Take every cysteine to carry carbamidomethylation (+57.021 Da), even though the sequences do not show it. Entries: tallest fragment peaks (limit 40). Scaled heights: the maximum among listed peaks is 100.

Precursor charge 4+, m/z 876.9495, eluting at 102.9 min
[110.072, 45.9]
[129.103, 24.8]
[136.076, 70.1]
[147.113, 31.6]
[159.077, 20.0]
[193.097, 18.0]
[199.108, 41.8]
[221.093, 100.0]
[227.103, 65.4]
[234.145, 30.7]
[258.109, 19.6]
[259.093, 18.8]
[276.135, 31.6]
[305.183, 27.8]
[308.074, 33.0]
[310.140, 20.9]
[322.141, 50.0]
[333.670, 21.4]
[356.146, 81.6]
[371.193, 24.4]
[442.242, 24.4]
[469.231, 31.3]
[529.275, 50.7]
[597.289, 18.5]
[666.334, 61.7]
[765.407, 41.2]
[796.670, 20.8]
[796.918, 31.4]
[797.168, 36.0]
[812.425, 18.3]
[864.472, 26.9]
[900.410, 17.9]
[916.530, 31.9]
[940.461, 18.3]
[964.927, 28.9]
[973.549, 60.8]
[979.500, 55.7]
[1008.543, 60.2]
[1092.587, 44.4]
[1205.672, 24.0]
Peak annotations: 147.113 [y(1) +K], 234.145 [y(2) +S], 305.183 [y(3) +A], 442.242 [y(4) +H], 529.275 [y(5) +S], 666.334 [y(6) +H], 333.670 [y(6)^2], 765.407 [y(7) +V], 864.472 [y(8) +V], 979.500 [y(9) +D], 1092.587 [y(10) +L], 1205.672 [y(11) +L], 796.670 [y(29)^4], 221.093 [b(2) +YG], 322.141 [b(3) +T], 129.103 [y(1)-H2O], 900.410 [b(8)-H2O], 193.097 [a(2)], 159.077 [int. GT], 199.108 [int. TP], 227.103 [int. PE], 258.109 [int. QE], 259.093 [int. EE], 356.146 [int. PEE], 371.193 [int. ELQ], 469.231 [int. PEEL], 597.289 [int. PEELQ], 110.072 [immonium H], 136.076 [immonium Y], 796.918 [y(29)^4+i], 797.168 [y(29)^4+2i]
Candidate sequences:
* YGTPEELQELVDTAHSM(ox)GIIVLLDVVHSHASK 0.90
Mods: oxidation on M17; Molecular formula: C154H246N40O51S; Theoretical neutral mass: 3503.7606 Da; Mass error: +2.4 ppm; Intensity explained: 79%; Protein: 1,4-alpha-glucan-branching enzyme (GBE1, Q04446); Position in protein: 263-294; Organism: Homo sapiens; Residues whose order the peaks leave open: Y1-G2, P4-V21

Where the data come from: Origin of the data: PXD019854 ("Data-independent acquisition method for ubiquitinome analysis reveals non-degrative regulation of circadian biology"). organism=Homo sapiens. The study develops a data-independent acquisition workflow for antibody-enriched diGly (ubiquitin remnant) peptides and applies it to TNF signaling and the circadian ubiquitinome in human cell lines. The sample: strain: U2OS; material: cells; treatment: MG132 (proteasome inhibitor); dose: 10 µM; time: 4 h; medium: DMEM with 10% fetal bovine serum; extract: diGly (K-ε-GG) antibody enrichment; fraction: pool P2. Digestion of the proteins employed trypsin. Peptides were fragmented with HCD and the spectra were recorded on Q Exactive.